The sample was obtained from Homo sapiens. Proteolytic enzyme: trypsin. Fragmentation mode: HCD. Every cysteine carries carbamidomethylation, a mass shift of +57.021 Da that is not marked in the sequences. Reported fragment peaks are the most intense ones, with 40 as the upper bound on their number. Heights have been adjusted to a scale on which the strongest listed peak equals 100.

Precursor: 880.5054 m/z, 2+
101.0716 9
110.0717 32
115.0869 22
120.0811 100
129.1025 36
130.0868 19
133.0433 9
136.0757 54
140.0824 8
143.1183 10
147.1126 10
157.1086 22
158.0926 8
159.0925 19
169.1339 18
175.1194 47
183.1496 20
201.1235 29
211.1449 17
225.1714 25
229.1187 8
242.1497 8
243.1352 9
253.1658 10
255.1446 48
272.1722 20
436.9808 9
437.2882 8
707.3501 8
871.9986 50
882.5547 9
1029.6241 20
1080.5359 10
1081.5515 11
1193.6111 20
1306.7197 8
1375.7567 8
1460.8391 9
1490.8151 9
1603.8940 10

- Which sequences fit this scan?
  * RLIALLMAFVCSLPR [near certain, 99%]

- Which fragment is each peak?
  120.0811 is imm(F), 133.0433 is imm(C(cam)), 157.1086 is y1-H2O, 158.0926 is y1-NH3, 175.1194 is y1, 183.1496 is int LP-CO, 201.1235 is int SL, 211.1449 is int LP, 253.1658 is b2-NH3, 255.1446 is y2-NH3, 272.1722 is y2, 437.2882 is b4-NH3, 871.9986 is p-NH3++, 882.5547 is b8, 1029.6241 is b9, 1080.5359 is y9, 1193.6111 is y10, 1306.7197 is y11, 1375.7567 is b12, 1490.8151 is y13, 1603.8940 is y14